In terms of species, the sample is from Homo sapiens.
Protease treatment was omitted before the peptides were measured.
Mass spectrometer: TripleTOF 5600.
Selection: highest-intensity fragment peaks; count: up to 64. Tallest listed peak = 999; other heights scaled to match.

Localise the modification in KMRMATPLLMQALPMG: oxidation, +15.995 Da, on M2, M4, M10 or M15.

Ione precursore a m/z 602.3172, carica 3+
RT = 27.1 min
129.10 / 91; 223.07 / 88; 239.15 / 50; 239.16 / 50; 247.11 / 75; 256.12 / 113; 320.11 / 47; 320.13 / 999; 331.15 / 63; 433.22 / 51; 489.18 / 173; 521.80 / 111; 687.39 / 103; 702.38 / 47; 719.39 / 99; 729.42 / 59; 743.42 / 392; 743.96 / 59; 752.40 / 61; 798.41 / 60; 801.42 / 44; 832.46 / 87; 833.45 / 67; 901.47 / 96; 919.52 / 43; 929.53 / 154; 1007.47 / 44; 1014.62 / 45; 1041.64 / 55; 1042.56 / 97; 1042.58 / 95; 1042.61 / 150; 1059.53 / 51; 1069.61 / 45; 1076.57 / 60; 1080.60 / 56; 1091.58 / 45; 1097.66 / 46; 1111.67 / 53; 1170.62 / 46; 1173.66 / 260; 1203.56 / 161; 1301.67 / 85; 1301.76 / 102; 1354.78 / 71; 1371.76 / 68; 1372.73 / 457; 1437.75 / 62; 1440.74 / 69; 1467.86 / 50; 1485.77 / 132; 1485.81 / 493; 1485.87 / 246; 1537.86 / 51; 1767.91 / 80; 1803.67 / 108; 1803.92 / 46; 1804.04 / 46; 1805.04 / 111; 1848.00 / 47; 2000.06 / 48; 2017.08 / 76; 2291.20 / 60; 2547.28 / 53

KMRMATPLLMQALPM[Oxidation]G, with M15 as the site. The fragment evidence, y3 at 320.13, b12 at 1372.73 and b13 at 1485.81, agrees with M15 but not with M10. It is M15, and not M4, that fits y3 at 320.13, b12 at 1372.73 and b13 at 1485.81. Looking at y3 at 320.13, b12 at 1372.73 and b13 at 1485.81, the match is with M15, not with M2.

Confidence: very strong
Assigned peaks: 320.13 y3, 1485.81 b13, 1372.73 b12, 743.42 b13(2+), 1173.66 b10, 929.53 b8, 256.12 y3-64, 521.80 b9(2+), 719.39 b6, 1042.58 b9, 223.07 y2, 1301.67 b11, 331.15 int MQA, 798.41 b7-18, 433.22 y4, 1170.62 y11-17